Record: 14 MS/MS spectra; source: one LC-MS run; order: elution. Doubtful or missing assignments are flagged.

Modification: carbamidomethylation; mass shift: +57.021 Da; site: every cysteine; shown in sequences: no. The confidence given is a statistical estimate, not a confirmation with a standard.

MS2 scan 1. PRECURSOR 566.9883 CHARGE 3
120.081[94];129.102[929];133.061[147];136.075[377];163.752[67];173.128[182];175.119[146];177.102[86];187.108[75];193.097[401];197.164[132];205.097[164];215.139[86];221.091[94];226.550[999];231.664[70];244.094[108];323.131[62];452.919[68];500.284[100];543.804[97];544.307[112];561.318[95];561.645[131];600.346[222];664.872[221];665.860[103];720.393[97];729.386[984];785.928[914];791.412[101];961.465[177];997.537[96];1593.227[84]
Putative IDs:
1. KLEELSGIIQEQRR (prob. 99%)
Chemical formula: C72H127N23O24; Explained intensity: 38%; Order taken from the database: G7-R13
Assigned peaks: 175.12 is y1, 500.28 is y8^2+, 543.80 is y9^2+, 544.31 is y9^2+ isotope, 561.32 is prec-NH3^3+, 600.35 is y10^2+, 664.87 is y11^2+, 720.39 is y12-H2O^2+, 729.39 is y12^2+, 785.93 is y13^2+

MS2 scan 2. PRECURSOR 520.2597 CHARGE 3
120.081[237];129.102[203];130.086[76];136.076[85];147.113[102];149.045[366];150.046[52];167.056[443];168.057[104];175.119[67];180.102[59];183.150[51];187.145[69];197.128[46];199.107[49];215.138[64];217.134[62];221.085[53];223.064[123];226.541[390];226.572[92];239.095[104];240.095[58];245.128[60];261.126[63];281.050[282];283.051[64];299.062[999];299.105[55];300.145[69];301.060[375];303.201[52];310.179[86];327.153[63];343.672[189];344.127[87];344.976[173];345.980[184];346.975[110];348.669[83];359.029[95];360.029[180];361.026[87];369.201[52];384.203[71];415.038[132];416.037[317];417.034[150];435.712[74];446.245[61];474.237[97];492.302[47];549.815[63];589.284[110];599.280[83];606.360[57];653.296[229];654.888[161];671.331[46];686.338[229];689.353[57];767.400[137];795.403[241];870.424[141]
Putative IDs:
1. FPTLTEPSPGYHGR (prob. 90%)
Chemical formula: C71H103N19O21; Explained intensity: 15%; Order taken from the database: F1-P2, T3-E6, P7-S8, G10-Y11, H12-G13
Assigned peaks: 120.08 is imm(F), 136.08 is imm(Y), 175.12 is y1, 217.13 is a2, 245.13 is b2, 343.67 is y6^2+, 369.20 is y3, 435.71 is y8^2+, 589.28 is y5, 686.34 is y6, 689.35 is b6, 870.42 is y8

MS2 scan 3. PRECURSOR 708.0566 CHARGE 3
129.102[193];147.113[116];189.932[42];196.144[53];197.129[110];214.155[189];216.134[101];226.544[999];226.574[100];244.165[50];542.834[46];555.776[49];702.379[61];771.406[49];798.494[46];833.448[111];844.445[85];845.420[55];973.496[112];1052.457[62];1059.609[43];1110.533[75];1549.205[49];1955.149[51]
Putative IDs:
1. QISKPVIFVHESVGPEVEK (prob. 90%)
Chemical formula: C97H156N24O29; Explained intensity: 35%; Order taken from the database: Q1-K4, P5-V9, S12-E18
Assigned peaks: 129.10 is y1-H2O, 147.11 is y1, 214.16 is a2, 555.78 is y10^2+, 702.38 is prec-NH3^3+, 833.45 is y15^2+, 844.45 is y8, 973.50 is y9, 1110.53 is y10

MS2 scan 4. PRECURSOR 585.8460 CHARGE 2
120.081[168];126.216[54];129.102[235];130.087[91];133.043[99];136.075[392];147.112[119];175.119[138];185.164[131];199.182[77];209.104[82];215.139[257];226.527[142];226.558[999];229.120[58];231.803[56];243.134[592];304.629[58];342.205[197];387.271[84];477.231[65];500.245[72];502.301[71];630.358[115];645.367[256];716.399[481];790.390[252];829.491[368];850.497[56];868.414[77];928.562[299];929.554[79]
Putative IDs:
1. LEVIAGNVVTR (prob. 99%)
Chemical formula: C51H91N15O16; Explained intensity: 43%; Order taken from the database: L1-E2, G6-T10
Assigned peaks: 175.12 is y1, 215.14 is a2, 229.12 is int EV, 243.13 is b2, 342.21 is b3, 645.37 is y6, 716.40 is y7, 829.49 is y8, 928.56 is y9
Likely co-fragmented peptide: VKENFSYVCQDIVR, 3+, precursor 586.29. Ions: 387.27 is y3, 502.30 is y4, 630.36 is y5, 790.39 is y6

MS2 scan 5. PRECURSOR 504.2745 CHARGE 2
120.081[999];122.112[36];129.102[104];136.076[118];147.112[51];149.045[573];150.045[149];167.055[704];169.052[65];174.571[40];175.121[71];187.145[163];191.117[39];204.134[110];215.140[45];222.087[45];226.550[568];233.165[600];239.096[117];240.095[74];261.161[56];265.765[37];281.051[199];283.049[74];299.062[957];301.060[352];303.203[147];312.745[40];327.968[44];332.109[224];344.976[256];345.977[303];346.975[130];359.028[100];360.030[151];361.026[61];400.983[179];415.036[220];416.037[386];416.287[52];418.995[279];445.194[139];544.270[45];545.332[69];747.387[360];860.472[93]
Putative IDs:
1. FLSDEIVGK (prob. 99%)
Chemical formula: C46H74N10O15; Explained intensity: 31%; Order taken from the database: S3-D4
Assigned peaks: 120.08 is imm(F), 129.10 is y1-H2O, 147.11 is y1, 204.13 is y2, 233.17 is a2, 261.16 is b2, 303.20 is y3, 332.11 is int SDE, 416.29 is y4, 445.19 is int LSDE, 545.33 is y5, 747.39 is y7, 860.47 is y8

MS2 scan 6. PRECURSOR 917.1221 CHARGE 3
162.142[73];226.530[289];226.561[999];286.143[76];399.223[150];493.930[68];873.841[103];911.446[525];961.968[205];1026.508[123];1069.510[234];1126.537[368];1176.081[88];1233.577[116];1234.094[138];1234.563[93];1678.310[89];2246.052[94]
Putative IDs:
1. LGIDVNSQTPGSSRPSSSLGGSFGAAGSR (prob. 60%)
Assigned peaks: 399.22 is b4, 911.45 is y20^2+, 961.97 is y21^2+, 1069.51 is y23^2+, 1126.54 is y24^2+, 1176.08 is y25^2+, 1233.58 is y26^2+

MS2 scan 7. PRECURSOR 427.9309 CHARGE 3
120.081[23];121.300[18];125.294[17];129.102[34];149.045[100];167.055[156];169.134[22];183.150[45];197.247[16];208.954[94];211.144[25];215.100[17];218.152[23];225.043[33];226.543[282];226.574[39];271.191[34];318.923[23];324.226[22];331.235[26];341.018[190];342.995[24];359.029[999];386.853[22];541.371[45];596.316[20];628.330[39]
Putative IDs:
1. KAEELGLPILAK (prob. 90%)
Chemical formula: C59H104N14O17; Explained intensity: 8%; Order taken from the database: K1-G6, P8-I9, A11-K12
Assigned peaks: 129.10 is y1-H2O, 218.15 is y2, 271.19 is y5^2+, 331.24 is y3, 541.37 is y5, 628.33 is b6

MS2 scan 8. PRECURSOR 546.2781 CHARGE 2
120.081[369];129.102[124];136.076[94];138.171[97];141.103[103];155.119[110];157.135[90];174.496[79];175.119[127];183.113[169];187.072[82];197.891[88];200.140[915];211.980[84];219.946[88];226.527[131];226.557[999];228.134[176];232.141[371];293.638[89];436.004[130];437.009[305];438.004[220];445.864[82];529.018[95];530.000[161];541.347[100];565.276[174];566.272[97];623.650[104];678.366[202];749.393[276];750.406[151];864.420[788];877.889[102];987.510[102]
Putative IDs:
1. NIDALAFDGR (prob. 99%)
Chemical formula: C47H74N14O16; Explained intensity: 47%; Order taken from the database: N1-I2, A6-D8
Assigned peaks: 120.08 is imm(F), 175.12 is y1, 187.07 is int DA, 200.14 is a2, 228.13 is b2, 232.14 is y2, 565.28 is y5, 678.37 is y6, 749.39 is y7, 864.42 is y8

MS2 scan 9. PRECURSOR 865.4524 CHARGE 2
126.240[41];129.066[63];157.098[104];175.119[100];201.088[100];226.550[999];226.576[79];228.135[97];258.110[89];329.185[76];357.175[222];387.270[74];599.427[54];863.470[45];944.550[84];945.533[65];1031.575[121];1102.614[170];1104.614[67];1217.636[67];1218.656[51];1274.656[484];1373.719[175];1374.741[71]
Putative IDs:
1. VGAEVGDASTEDVILVR (prob. 99%)
Chemical formula: C73H124N20O28; Explained intensity: 59%; Order taken from the database: V1-G2, T10-D12, V13-I14, L15-V16
Assigned peaks: 129.07 is int GA, 157.10 is b2, 175.12 is y1, 201.09 is int AE, 228.14 is b3, 258.11 is int GAE, 329.19 is a4, 357.18 is b4, 387.27 is y3, 599.43 is y5, 944.55 is y8, 1031.58 is y9, 1102.61 is y10, 1217.64 is y11, 1274.66 is y12, 1373.72 is y13

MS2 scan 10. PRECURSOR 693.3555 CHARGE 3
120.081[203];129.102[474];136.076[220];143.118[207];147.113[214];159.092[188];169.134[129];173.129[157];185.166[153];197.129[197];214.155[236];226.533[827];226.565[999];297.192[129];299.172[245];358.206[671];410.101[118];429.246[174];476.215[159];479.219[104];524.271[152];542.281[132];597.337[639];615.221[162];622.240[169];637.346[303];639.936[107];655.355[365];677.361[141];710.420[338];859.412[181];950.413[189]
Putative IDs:
1. FHGLSIPDCQNVLPAAPGGK (prob. 90%)
Chemical formula: C92H144N26O27S; Explained intensity: 44%; Order taken from the database: F1-I6, P7-V12, P14-A15, P17-G19
Assigned peaks: 120.08 is imm(F), 129.10 is y1-H2O, 147.11 is y1, 299.17 is y7^2+, 358.21 is y4, 429.25 is y5, 597.34 is y7, 615.22 is int PDCQN, 637.35 is b6-H2O, 655.36 is b6, 710.42 is y8

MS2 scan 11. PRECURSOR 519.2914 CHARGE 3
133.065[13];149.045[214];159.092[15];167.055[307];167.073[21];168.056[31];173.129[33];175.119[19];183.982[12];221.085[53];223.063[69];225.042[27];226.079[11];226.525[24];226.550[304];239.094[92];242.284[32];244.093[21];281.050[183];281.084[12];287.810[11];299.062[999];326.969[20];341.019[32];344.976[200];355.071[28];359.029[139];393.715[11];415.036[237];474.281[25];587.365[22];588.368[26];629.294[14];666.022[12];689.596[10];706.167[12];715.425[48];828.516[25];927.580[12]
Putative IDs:
1. TVNEGQVLQLWLR (prob. 90%)
Chemical formula: C70H114N20O20; Explained intensity: 6%; Order taken from the database: T1-Q6, W11-L12
Assigned peaks: 159.09 is imm(W), 173.13 is a2, 175.12 is y1, 474.28 is y3, 587.37 is y4, 629.29 is b6, 715.43 is y5, 828.52 is y6, 927.58 is y7

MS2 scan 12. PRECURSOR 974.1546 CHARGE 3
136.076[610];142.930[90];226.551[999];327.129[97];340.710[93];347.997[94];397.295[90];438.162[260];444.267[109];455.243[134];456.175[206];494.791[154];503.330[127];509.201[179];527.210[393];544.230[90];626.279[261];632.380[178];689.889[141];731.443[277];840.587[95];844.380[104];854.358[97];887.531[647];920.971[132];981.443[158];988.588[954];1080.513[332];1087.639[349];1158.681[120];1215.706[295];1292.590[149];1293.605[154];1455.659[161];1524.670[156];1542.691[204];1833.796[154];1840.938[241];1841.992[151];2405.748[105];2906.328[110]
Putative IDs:
1. [Gln->pyro-Glu]-QGGTEAVAFHVPDYSYGAVTGVVESIRK (prob. 99%)
Chemical formula: C131H198N34O42; Explained intensity: 77%; Order taken from the database: Q1-T4, A8-F9, P12-D13, G21-V22, S25-K28
Assigned peaks: 136.08 is imm(Y), 327.13 is b4, 438.16 is b5-H2O, 444.27 is y8^2+, 455.24 is int VAFH, 456.18 is b5, 494.79 is y9^2+, 503.33 is y4, 509.20 is b6-H2O, 527.21 is b6, 626.28 is b7, 632.38 is y5, 689.89 is y13^2+, 731.44 is y6, 844.38 is b9, 887.53 is y8, 920.97 is y17^2+, 981.44 is b10, 988.59 is y9, 1080.51 is b11, 1087.64 is y10, 1158.68 is y11, 1215.71 is y12, 1292.59 is b13, 1455.66 is b14, 1524.67 is b15-H2O, 1542.69 is b15, 1833.80 is b18, 1840.94 is y17

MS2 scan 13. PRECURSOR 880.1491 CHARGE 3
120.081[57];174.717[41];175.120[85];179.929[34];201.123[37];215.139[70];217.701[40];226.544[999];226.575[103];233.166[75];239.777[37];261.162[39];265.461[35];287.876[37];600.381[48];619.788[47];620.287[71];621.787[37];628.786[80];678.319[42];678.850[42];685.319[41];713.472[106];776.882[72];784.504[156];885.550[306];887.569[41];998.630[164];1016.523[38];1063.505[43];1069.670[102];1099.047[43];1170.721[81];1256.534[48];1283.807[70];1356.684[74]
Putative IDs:
1. FLQGQQSHDNTVLTAITALNVVIR (prob. 90%)
Chemical formula: C116H192N34O36; Explained intensity: 50%; Order taken from the database: F1-L2, Q3-T11, N20-I23
Assigned peaks: 120.08 is imm(F), 175.12 is y1, 201.12 is int TV, 215.14 is int LT, 233.17 is a2, 261.16 is b2, 600.38 is y5, 619.79 is b11-H2O^2+, 620.29 is b11-H2O^2+ isotope, 628.79 is b11^2+, 678.32 is b12^2+, 713.47 is y6, 776.88 is b14-NH3^2+, 784.50 is y7, 885.55 is y8, 998.63 is y9, 1069.67 is y10, 1170.72 is y11, 1283.81 is y12

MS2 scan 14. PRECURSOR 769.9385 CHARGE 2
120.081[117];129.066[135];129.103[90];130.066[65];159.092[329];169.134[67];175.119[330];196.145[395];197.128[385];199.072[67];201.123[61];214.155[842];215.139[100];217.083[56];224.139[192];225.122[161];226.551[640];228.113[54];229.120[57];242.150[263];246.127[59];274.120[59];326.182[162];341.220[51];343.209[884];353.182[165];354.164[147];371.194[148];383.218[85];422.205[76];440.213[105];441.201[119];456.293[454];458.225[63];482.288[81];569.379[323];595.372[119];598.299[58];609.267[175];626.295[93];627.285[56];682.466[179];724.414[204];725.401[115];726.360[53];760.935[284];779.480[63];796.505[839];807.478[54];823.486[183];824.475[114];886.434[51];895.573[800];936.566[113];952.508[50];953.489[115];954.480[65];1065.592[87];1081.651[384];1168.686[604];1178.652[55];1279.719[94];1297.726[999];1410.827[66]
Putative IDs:
1. QIESWVNLLLPAR (prob. 99%)
Chemical formula: C71H115N19O19; Explained intensity: 69%; Order taken from the database: Q1-I2, P11-A12
Assigned peaks: 159.09 is imm(W), 175.12 is y1, 199.07 is int ES-H2O, 214.16 is a2, 217.08 is int ES, 224.14 is b2-H2O, 225.12 is b2-NH3, 242.15 is b2, 274.12 is int SW, 326.18 is y3-NH3, 341.22 is int NLL, 343.21 is y3, 353.18 is b3-H2O, 354.16 is b3-NH3, 371.19 is b3, 440.21 is b4-H2O, 441.20 is b4-NH3, 456.29 is y4, 458.23 is b4, 569.38 is y5, 626.30 is b5-H2O, 682.47 is y6, 760.94 is prec-H2O^2+, 779.48 is y7-NH3, 796.51 is y7, 895.57 is y8, 1081.65 is y9, 1168.69 is y10, 1178.65 is b10-H2O, 1279.72 is y11-H2O, 1297.73 is y11

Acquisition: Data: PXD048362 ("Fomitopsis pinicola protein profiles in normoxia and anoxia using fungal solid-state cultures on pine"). The sample was taken from Fomitopsis pinicola. Digestion protease: trypsin. MS used: Orbitrap Exploris 480.